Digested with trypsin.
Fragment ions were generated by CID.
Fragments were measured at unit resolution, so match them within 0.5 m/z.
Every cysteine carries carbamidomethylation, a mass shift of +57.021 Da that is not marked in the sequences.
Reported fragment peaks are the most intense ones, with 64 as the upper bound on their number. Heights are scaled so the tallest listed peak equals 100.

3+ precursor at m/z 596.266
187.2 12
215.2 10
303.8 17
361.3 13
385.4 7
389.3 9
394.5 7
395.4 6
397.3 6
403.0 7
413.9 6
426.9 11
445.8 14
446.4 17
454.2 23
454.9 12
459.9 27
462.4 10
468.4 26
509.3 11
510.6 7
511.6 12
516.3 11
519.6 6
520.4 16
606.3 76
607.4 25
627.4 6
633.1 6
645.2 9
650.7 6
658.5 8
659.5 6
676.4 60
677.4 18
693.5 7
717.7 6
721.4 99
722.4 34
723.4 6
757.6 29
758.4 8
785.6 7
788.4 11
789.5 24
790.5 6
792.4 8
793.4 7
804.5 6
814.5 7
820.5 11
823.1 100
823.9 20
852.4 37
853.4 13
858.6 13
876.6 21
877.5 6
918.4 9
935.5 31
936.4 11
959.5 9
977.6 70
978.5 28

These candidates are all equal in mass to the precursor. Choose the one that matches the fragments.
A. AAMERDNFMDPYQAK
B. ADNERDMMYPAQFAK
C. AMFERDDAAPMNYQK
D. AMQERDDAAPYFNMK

A

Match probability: 99%
Identified fragments: 303.8: y5^2, 361.3: y6^2, 426.9: y7^2, 462.4: y11^3, 468.4: b8^2, 509.3: y4, 606.3: y5, 607.4: y5 13C, 721.4: y6, 722.4: y6 13C, 757.6: y12^2, 785.6: b13^2, 788.4: b7, 823.1: y13^2, 852.4: y7, 853.4: y7 13C, 858.6: y14^2, 935.5: b8, 936.4: b8 13C